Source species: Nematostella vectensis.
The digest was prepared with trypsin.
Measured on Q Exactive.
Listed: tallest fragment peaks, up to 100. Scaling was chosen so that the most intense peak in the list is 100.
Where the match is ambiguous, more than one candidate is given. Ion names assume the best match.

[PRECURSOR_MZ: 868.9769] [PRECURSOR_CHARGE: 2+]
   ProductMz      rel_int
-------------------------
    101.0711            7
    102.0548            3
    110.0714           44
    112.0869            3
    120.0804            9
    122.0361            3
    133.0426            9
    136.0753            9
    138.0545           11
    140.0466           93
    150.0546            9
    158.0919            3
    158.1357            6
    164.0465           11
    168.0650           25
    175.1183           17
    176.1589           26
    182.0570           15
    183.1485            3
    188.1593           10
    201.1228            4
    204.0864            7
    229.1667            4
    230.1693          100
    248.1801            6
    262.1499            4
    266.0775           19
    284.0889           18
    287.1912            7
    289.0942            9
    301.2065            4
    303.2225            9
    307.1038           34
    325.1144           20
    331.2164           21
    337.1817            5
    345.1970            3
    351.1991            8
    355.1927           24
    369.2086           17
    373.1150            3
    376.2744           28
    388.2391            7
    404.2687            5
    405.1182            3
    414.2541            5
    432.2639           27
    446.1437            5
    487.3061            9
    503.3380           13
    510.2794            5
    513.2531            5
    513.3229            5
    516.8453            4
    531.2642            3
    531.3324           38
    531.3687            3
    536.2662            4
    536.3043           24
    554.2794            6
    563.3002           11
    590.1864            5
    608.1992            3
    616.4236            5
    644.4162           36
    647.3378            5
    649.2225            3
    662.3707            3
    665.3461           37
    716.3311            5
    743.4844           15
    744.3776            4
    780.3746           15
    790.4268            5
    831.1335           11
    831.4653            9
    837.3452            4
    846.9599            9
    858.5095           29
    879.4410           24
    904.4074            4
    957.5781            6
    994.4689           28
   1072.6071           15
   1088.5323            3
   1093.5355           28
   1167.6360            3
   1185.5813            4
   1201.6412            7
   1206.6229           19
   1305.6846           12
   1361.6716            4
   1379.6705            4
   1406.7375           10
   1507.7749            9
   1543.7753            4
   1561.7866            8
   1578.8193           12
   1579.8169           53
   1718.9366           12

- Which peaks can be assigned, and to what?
  - 376.2744: y1+ +K(tmt)
- 536.3043: y2+ +C(cam)
- 665.3461: y3+ +E
- 780.3746: y4+ +D
- 879.4410: y5+ +V
- 994.4689: y6+ +D
- 1093.5355: y7+ +V
- 1206.6229: y8+ +I
- 1305.6846: y9+ +V
- 1406.7375: y10+ +T
- 331.2164: b1+ +(tmt)-T
- 432.2639: b2+ +T
- 531.3324: b3+ +V
- 644.4162: b4+ +I
- 743.4844: b5+ +V
- 858.5095: b6+ +D
- 957.5781: b7+ +V
- 1072.6071: b8+ +D
- 1201.6412: b9+ +E
- 1361.6716: b10+ +C(cam)
- 647.3378: y3-H2O+
- 414.2541: b2-H2O+
- 513.3229: b3-H2O+
- 303.2225: a1+
- 404.2687: a2+
- 503.3380: a3+
- 616.4236: a4+
- 102.0548: immonium E
- 133.0426: immonium C(cam)
- 230.1693: intact tag

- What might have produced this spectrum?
  (tmt)-TTVIVDVDEC(cam)K(tmt) 99%

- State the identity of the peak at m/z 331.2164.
  m/z 331.2164 corresponds to b1+, i.e. the first residue (T), charge 1+.

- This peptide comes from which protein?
  Uncharacterized protein (NEMVEDRAFT_v1g112718, A7SBZ0), residues 124 to 134.